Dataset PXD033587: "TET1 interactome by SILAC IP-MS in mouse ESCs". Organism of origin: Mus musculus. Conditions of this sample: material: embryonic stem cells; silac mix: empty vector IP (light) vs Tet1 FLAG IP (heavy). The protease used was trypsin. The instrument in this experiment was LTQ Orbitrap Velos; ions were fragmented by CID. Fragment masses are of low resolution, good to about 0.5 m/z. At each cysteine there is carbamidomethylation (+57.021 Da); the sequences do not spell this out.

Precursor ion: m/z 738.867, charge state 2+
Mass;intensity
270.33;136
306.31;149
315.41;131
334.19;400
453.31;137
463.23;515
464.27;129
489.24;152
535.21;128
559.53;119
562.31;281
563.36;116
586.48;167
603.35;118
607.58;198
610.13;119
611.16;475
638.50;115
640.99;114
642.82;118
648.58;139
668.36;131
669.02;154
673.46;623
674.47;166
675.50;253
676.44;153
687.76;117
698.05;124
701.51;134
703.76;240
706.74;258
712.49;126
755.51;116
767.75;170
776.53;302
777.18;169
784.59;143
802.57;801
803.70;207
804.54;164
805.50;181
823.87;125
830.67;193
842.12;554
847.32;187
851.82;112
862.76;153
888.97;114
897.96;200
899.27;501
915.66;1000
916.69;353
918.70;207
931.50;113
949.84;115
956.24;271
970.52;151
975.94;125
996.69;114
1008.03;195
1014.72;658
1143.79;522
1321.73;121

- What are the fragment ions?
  {"y5+": 586.48, "y6+": 673.46, "y7+": 802.57, "y8+": 915.66, "y9+": 1014.72, "y10+": 1143.79, "b2+": 334.19, "b3+": 463.23, "b4+": 562.31, "b5+": 675.50, "y7-H2O+": 784.59, "y9-H2O+": 996.69, "a2+": 306.31, "b3+ 13C": 464.27, "b4+ 13C": 563.36, "y6+ 13C": 674.47, "y7+ 13C": 803.70, "y8+ 13C": 916.69}

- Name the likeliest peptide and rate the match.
  #1 M[Oxidation]WEVLESTTQTK[Label:13C(6)15N(2)] (confident)

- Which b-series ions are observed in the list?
  b2, b3, b4 and b5.